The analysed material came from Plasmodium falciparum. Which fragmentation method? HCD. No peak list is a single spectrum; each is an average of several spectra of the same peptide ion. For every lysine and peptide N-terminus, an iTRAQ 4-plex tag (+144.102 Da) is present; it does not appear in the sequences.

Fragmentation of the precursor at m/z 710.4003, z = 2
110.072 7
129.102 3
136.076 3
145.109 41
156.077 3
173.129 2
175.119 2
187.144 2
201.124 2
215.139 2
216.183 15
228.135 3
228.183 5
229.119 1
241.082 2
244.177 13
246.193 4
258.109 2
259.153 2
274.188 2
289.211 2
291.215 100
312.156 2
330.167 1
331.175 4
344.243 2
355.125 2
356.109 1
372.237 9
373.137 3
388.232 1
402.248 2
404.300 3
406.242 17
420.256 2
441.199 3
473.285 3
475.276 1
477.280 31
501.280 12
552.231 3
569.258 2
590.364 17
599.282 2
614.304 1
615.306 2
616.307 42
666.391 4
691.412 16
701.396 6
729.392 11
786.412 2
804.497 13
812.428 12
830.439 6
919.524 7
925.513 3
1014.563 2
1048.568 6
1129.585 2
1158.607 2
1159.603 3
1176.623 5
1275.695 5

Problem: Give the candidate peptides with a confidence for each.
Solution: VQEDLTIADK (99%)

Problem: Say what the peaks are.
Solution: 145.109 = whole tag; 187.144 = LT-CO internal; 201.124 = DL-CO internal; 215.139 = LT internal; 216.183 = a1; 229.119 = DL internal; 244.177 = b1; 258.109 = QE internal; 274.188 = y1-NH3; 291.215 = y1; 312.156 = DLT-H2O internal; 330.167 = DLT internal; 344.243 = a2; 355.125 = QED-H2O internal; 372.237 = b2; 373.137 = QED internal; 388.232 = y2-H2O; 406.242 = y2; 473.285 = a3; 477.280 = y3; 501.280 = b3; 590.364 = y4; 599.282 = b4-NH3; 616.307 = b4; 691.412 = y5; 701.396 = precursor-H2O++; 729.392 = b5; 804.497 = y6; 812.428 = b6-H2O; 830.439 = b6; 919.524 = y7; 925.513 = b7-H2O; 1014.563 = b8; 1048.568 = y8; 1129.585 = b9; 1158.607 = y9-H2O; 1159.603 = y9-NH3; 1176.623 = y9

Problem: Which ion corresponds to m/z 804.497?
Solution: m/z 804.497 is due to y6, that is, the last 6 residues (LTIADK), charge 1+.

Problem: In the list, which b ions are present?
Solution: b1, b2, b3, b4, b5, b6, b8 and b9.